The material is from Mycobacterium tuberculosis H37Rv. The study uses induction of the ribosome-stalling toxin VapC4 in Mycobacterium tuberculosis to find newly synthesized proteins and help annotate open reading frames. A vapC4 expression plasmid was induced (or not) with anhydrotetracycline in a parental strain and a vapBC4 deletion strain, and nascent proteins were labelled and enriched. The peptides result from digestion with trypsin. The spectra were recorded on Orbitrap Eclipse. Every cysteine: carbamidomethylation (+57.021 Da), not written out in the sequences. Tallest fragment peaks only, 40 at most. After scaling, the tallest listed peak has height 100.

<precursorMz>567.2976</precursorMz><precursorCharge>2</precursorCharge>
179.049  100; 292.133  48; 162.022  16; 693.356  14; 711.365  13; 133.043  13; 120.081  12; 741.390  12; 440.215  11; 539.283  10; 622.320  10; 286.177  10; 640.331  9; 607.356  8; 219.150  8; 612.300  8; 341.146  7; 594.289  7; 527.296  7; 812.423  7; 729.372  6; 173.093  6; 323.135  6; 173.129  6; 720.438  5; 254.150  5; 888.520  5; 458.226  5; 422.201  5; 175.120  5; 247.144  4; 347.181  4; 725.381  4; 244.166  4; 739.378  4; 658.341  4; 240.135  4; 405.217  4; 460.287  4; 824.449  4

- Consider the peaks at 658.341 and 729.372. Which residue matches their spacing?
  The gap comes to 71.031. The residue that fits is alanine (A), residue mass 71.037.

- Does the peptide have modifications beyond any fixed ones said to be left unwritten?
  Nope.

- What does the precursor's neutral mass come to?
  M = (m/z − 1.00728) × 2 = 1132.581 Da.

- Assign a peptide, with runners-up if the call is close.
  EAASVVTALLC
ID confidence: 99%
Runners-up: none found

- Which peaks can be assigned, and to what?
  m/z 133.043: imm. C(cam)
m/z 173.093: a2
m/z 179.049: y1
m/z 286.177: SVV internal
m/z 292.133: y2
m/z 341.146: b4-H2O
m/z 405.217: y3
m/z 440.215: b5-H2O
m/z 458.226: b5
m/z 539.283: b6-H2O
m/z 640.331: b7-H2O
m/z 658.341: b7
m/z 711.365: b8-H2O
m/z 729.372: b8
m/z 824.449: b9-H2O
Likely co-fragmented peptide: LRADGIDAPALFLTAR, 3+, precursor 567.32. Ions: y1 175.120, y4 460.287, y5 607.356, y6 720.438, b7 741.390, b8 812.423